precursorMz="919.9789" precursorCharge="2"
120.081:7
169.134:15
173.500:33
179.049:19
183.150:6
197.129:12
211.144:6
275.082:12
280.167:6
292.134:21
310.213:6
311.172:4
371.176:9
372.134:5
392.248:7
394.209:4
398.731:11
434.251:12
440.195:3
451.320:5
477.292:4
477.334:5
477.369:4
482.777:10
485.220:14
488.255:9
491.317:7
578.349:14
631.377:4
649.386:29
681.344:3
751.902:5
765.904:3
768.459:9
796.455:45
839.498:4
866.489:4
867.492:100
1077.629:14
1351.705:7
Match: [TMTpro]-SVSAFAPIC[Carbamidomethyl]NPVLC[Carbamidomethyl]
ID confidence: 99%
Modified residues: a TMTpro tag on the N-terminus, carbamidomethylation on C9 and carbamidomethylation on C14 | Molecular formula: C75[13C]7H132N18[15N]2O23S2 | Monoisotopic mass: 1837.9391 Da | Mass error: +2.2 ppm | Intensity explained: 78% | Backbone bonds with an ion: 10 of 13 | Protein's organism: Mus musculus | Precursor neutral mass: 1837.943 Da | Order not fixed by the main ion series: P7-I8, C9-N10, P11-V12
Peak annotations:
120.081:7 [F immonium]
169.134:15 [internal PV-CO]
173.500:33 [?]
179.049:19 [y1]
183.150:6 [internal PI-CO]
197.129:12 [internal PV]
211.144:6 [internal PI]
275.082:12 [internal C[Carbamidomethyl]N]
280.167:6 [?]
292.134:21 [y2]
310.213:6 [internal PVL]
311.172:4 [internal NPV]
371.176:9 [internal PIC[Carbamidomethyl]]
372.134:5 [internal C[Carbamidomethyl]NP]
392.248:7 [b1]
394.209:4 [?]
398.731:11 [?]
434.251:12 [?]
440.195:3 [?]
451.320:5 [?]
477.292:4 [?]
477.334:5 [?]
477.369:4 [?]
482.777:10 [?]
485.220:14 [internal PIC[Carbamidomethyl]N]
488.255:9 [y4]
491.317:7 [b2]
578.349:14 [b3]
631.377:4 [b4-H2O]
649.386:29 [b4]
681.344:3 [internal PIC[Carbamidomethyl]NPV]
751.902:5 [?]
765.904:3 [?]
768.459:9 [a5]
796.455:45 [b5]
839.498:4 [a6]
866.489:4 [?]
867.492:100 [b6]
1077.629:14 [b8]
1351.705:7 [b10]

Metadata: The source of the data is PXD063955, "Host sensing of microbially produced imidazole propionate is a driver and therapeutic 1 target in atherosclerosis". This one is from Mus musculus. Protease used: trypsin. Instrument = Orbitrap Fusion; fragmentation = HCD.